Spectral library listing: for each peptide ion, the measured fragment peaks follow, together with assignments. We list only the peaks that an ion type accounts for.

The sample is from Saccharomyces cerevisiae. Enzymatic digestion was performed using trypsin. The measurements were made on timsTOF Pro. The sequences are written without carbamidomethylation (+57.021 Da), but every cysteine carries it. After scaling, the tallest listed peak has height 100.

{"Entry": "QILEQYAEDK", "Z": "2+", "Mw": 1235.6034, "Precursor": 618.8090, "mz": [214.155,262.138,337.220,338.203,371.193,391.183,484.272,489.237,554.782,625.283,736.311,753.339,864.382,882.381,957.457,995.461,1072.497,1236.612], "int": [45,11,19,13,23,22,14,10,11,73,35,96,13,100,17,54,18,94], "annotation": ["a2","y2","b3-H2O","b3-NH3","int LEQ","y3","b4","y8-H2O++","y9++","y5","y6-NH3","y6","y7-H2O","y7","b8-H2O","y8","b9-H2O","prec"]}
Confidence: confident, 99%

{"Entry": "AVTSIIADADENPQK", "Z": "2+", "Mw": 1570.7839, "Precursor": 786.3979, "mz": [272.158,284.161,302.169,341.179,359.188,444.283,454.262,472.273,557.364,567.346,585.358,615.310,650.821,656.389,701.344,730.339,777.387,784.349,801.376,916.395,987.436,1100.523,1401.680], "int": [17,12,10,57,22,22,100,47,25,10,52,21,10,17,22,8,44,6,25,55,62,62,51], "annotation": ["b3","int TSI-H2O","int TSI","b4-H2O","b4","a5","b5-H2O","b5","a6","b6-H2O","b6","y5","y12++","b7","y13++","y6","prec-H2O++","y7-NH3","y7","y8","y9","y10","y13"]}
Confidence: confident, 99%

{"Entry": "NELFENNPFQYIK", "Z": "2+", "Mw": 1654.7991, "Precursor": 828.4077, "mz": [244.093,260.199,357.177,390.203,423.260,504.248,534.291,551.312,616.258,633.282,650.314,795.438,819.402,844.337,861.380,1023.508,1152.573,1412.724,1655.808], "int": [100,18,66,8,24,33,11,21,9,23,24,79,9,8,9,14,35,58,81], "annotation": ["b2","y2","b3","int ELF","y3","b4","y4-NH3","y4","b5-NH3","b5","y10++","y6","prec-H2O++","b7-NH3","b7","y8","y9","y11","prec"]}
Confidence: confident, 99%